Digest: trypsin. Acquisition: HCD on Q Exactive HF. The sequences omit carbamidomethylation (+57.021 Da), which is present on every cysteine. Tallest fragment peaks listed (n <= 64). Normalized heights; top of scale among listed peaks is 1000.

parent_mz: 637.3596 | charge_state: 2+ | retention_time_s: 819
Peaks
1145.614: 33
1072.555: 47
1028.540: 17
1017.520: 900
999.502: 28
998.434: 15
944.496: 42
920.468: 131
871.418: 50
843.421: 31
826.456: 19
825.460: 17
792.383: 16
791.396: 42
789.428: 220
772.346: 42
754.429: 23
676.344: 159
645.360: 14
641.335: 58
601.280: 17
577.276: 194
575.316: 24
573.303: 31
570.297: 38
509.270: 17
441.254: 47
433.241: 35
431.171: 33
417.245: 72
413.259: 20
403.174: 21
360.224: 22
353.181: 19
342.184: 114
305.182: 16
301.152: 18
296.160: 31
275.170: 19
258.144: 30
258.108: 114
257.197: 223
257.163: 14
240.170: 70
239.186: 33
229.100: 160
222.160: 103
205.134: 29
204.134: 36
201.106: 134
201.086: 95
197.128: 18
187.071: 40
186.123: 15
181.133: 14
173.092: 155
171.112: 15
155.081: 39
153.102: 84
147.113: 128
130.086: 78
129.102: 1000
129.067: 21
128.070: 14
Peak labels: 147.113 y1, 360.224 y4, 417.245 y5, 577.276 y6, 676.344 y7, 789.428 y8, 920.468 y9, 1017.520 y10, 1145.614 y11, 257.197 b2, 1028.540 b10, 129.102 y1-H2O, 130.086 y1-NH3, 239.186 b2-H2O, 240.170 b2-NH3, 201.106 internal PM-CO, 229.100 internal PM, 342.184 internal PML, 441.254 internal PMLV, 601.280 internal PMLVC
Call: KKPMLVCGGGVK
Estimated confidence: 99%
Molecular formula: C55H100N16O14S2; Calculated mass: 1272.7046 Da; Error: +0.0 ppm; Cleavages seen: 10 of 11; Order not fixed by the main ion series: none